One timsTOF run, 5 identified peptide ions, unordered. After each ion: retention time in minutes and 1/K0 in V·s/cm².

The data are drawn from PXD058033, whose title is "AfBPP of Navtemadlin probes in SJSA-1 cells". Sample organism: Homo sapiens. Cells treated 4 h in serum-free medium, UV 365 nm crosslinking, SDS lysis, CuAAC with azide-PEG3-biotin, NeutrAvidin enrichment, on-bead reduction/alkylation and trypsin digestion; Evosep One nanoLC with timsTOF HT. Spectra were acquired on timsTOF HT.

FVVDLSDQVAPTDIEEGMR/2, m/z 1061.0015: 16.2 min, 1/K0 1.237
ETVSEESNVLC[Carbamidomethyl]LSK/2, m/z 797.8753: 9.4 min, 1/K0 1.113
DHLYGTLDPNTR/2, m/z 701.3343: 7.1 min, 1/K0 0.994
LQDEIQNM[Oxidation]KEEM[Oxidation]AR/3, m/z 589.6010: 3.8 min, 1/K0 0.895
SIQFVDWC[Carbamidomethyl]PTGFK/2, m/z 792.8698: 16.4 min, 1/K0 1.074